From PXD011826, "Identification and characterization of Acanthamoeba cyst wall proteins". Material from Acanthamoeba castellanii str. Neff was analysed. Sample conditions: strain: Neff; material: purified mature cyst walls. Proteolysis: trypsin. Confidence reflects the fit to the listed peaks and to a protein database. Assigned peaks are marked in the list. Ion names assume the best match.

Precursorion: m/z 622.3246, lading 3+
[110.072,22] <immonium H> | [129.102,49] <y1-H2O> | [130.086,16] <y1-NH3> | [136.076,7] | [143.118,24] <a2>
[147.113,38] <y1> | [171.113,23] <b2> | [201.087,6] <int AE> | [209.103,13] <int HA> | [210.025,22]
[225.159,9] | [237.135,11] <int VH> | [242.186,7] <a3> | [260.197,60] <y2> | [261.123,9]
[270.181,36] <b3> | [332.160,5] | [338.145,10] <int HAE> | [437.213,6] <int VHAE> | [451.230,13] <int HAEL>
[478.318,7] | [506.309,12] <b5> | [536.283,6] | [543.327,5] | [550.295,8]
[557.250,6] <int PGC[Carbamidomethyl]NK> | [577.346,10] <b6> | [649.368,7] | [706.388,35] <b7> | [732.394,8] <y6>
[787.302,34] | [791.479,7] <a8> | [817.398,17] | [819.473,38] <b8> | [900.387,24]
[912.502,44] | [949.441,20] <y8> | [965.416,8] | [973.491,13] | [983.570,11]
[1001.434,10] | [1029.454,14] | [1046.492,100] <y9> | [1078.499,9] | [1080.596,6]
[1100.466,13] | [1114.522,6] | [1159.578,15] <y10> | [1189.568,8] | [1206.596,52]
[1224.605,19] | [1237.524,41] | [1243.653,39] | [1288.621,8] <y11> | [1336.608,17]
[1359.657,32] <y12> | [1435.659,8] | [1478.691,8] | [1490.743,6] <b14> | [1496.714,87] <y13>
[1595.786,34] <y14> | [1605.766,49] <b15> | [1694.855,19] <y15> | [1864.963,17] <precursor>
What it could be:
#1 GLVVHAELPGC[Carbamidomethyl]NKDDIK | 0.99
PTMs: carbamidomethylation on C11
Calculated mass: 1863.9513 Da
Mass error: +0.4 ppm
Share of listed intensity explained: 63%
Source protein: Hsp20/alpha crystallin superfamily protein (ACA1_390590, L8GQ10)
Protein positions: 84-100
Measured neutral mass: 1863.952 Da
Residues whose order the peaks leave open: G1-L2, G10-C11, N12-D14